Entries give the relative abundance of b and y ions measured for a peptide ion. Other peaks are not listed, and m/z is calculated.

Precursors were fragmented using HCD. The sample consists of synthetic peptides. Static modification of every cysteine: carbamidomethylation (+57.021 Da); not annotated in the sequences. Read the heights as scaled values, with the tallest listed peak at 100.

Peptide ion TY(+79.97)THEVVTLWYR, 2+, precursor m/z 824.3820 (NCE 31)
175.119 28 y1
338.182 13 y2
345.085 31 b2
446.132 22 b3
524.262 27 y3
583.191 35 b4
601.819 46 y9^2+
637.346 19 y4
652.343 33 y10^2+
712.234 53 b5
738.393 49 y5
773.858 17 y11^2+
811.302 30 b6
837.462 77 y6
910.371 20 b7
936.530 92 y7
1065.573 100 y8
1202.632 46 y9
1303.679 16 y10

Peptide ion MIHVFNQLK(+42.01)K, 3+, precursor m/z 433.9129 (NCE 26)
147.113 38 y1
215.655 2 y3^2+
241.133 2 b4^2+
245.132 4 b2
279.684 2 y4^2+
314.667 2 b5^2+
317.218 100 y2
336.706 1 y5^2+
371.689 27 b6^2+
382.191 67 b3
410.240 1 y6^2+
430.302 91 y3
435.718 6 b7^2+
481.259 52 b4
528.303 22 y8^2+
558.361 26 y4
584.846 20 y9^2+
628.328 33 b5
672.404 20 y5
742.370 23 b6
819.472 11 y6
870.429 10 b7
918.541 10 y7
983.513 4 b8

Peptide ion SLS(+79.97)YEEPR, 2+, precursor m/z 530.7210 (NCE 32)
175.119 14 y1
201.123 63 b2
272.172 100 y2
347.164 1 y5^2+
368.122 5 b3
401.214 32 y3
530.257 78 y4
693.320 48 y5
860.319 24 y6

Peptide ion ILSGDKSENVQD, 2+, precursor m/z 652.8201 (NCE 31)
134.045 7 y1
227.175 95 b2
262.103 72 y2
314.207 11 b3
361.172 6 y3
472.738 16 b9^2+
475.215 5 y4
486.256 5 b5
522.272 10 b10^2+
604.257 9 y5
614.351 6 b6
701.383 3 b7
819.384 4 y7
830.425 8 b8
934.411 4 y8
944.468 57 b9
991.433 16 y9
1043.537 63 b10
1078.465 100 y10
1191.549 14 y11

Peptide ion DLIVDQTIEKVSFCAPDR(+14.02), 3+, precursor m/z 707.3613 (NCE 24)
189.135 2 y1
229.118 29 b2
316.645 3 y5^2+
342.202 25 b3
390.179 5 y6^2+
401.214 9 y3
433.695 2 y7^2+
441.271 7 b4
472.251 11 y4
547.277 3 y9^2+
556.298 2 b5
578.316 8 b10^2+
611.798 5 y10^2+
627.851 2 b11^2+
632.282 17 y5
668.340 8 y11^2+
671.367 7 b12^2+
684.356 2 b6
718.864 12 y12^2+
779.350 13 y6
782.893 12 y13^2+
785.404 3 b7
840.406 56 y14^2+
866.383 20 y7
889.941 100 y15^2+
898.488 2 b8
946.483 36 y16^2+
965.451 3 y8
1027.531 4 b9
1155.626 3 b10
1254.694 3 b11
1341.726 3 b12

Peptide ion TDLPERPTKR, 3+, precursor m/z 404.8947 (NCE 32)
175.119 18 y1
217.082 21 b2
329.211 8 y5^2+
393.733 4 y6^2+
442.259 100 y7^2+
498.801 62 y8^2+
501.314 9 y4
556.315 25 y9^2+

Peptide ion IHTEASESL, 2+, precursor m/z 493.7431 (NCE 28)
110.071 3 immonium H
132.102 67 y1
219.134 100 y2
251.150 27 b2
320.158 2 b6^2+
348.177 2 y3
352.198 10 b3
384.680 3 b7^2+
428.196 9 b8^2+
481.241 11 b4
552.278 33 b5
639.310 21 b6
768.352 47 b7
855.384 31 b8

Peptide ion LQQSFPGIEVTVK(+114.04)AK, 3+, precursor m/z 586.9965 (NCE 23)
147.113 6 y1
218.150 11 y2
242.150 54 b2
330.706 7 y5^2+
370.208 11 b3
380.240 20 y6^2+
444.761 14 y7^2+
457.241 5 b4
460.288 29 y3
559.356 41 y4
578.340 44 y10^2+
604.309 28 b5
651.874 13 y11^2+
660.404 100 y5
695.390 16 y12^2+
758.383 41 b7
759.420 100 y13^2+
771.420 5 b13^2+
823.449 4 y14^2+
871.467 22 b8
888.515 48 y7
1000.510 45 b9
1058.620 5 y9
1099.578 4 b10
1155.673 12 y10